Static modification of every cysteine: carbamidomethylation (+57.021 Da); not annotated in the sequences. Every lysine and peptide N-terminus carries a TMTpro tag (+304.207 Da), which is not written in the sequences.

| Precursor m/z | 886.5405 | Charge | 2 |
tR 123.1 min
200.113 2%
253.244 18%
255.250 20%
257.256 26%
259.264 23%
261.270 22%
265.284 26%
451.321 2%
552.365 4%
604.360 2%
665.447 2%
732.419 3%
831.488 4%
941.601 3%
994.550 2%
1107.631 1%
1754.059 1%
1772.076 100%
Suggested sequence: VEAQVYILTK [90%]
Modifications: only the fixed ones | Calculated mass: 1771.0741 Da | Mass error: -4.3 ppm | Intensity explained: 47% | Bond coverage: 7 of 9 | Neutral mass: 1771.066 Da | Order not fixed by the main ion series: V1-A3
What each peak is: 451.32 [y1] | 552.37 [y2] | 604.36 [b3] | 665.45 [y3] | 732.42 [b4] | 831.49 [b5] | 941.60 [y5] | 994.55 [b6] | 1107.63 [b7] | 1772.08 [precursor]

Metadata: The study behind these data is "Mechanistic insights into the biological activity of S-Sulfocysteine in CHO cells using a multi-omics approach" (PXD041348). The sample analysed here came from Cricetulus griseus. Conditions of this sample: run type: fraction series; strain: CHO-K1 GS; material: cells; extract: tryptic peptides, high pH reversed-phase fraction; fraction: fraction 3. Enzymatic digestion was performed using trypsin. Instrument: timsTOF Pro.